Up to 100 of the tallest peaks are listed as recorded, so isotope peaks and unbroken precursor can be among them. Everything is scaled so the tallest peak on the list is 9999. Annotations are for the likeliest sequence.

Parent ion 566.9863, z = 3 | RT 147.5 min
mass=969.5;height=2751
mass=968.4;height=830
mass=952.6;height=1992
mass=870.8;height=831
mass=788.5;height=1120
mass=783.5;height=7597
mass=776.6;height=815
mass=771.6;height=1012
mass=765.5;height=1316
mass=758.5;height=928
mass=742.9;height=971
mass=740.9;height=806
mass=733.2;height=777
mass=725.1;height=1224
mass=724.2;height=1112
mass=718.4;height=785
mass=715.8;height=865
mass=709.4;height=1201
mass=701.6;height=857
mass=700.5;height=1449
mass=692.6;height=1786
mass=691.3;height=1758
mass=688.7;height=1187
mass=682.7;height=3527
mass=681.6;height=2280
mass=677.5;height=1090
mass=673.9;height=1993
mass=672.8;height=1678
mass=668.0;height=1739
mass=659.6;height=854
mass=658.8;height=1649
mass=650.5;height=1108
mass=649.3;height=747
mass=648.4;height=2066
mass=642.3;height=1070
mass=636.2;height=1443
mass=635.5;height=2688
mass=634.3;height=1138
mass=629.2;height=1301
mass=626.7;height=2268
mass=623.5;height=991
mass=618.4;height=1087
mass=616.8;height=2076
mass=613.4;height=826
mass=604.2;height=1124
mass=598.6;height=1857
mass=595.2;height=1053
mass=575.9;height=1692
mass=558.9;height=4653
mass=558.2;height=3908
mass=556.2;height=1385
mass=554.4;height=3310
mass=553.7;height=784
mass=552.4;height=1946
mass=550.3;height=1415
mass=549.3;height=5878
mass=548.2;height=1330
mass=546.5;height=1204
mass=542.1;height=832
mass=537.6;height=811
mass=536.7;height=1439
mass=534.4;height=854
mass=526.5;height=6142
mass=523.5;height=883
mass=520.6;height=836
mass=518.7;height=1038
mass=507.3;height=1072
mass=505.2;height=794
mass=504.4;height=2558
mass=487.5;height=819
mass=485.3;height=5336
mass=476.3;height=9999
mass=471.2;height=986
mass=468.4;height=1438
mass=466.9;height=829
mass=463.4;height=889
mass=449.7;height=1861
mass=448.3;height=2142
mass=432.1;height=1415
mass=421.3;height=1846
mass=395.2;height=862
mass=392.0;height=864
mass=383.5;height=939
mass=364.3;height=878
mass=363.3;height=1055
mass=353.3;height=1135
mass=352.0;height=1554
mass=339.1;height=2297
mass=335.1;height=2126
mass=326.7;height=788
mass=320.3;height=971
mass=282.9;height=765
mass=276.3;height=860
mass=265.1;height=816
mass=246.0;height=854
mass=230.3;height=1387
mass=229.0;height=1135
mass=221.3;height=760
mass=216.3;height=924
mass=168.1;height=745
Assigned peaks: b7²⁺ at 526.5, y4 at 549.3, b10²⁺ at 682.7, y3 at 448.3, y2 at 335.1, y5 at 648.4, b6 at 952.6, b8²⁺ at 575.9, y4 13C at 550.3, y5 13C at 649.3, y2²⁺ at 168.1
Top candidate: [TMT6plex]-IFSFLDVVTLC[Carbamidomethyl]R, probability 90%
Explained intensity: 17%
Backbone bonds with an ion: 5 of 11
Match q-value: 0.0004
Source protein: F-box/LRR-repeat protein 20 (FBXL20, Q96IG2)
Neutral mass: 1697.937 Da

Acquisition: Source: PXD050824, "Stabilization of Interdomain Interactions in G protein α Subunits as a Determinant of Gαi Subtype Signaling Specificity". Sampled organism(s): Homo sapiens. For digestion, trypsin was used. Instrument: Orbitrap Fusion; fragmentation: CID. Fragment masses are of low resolution, good to about 0.5 m/z.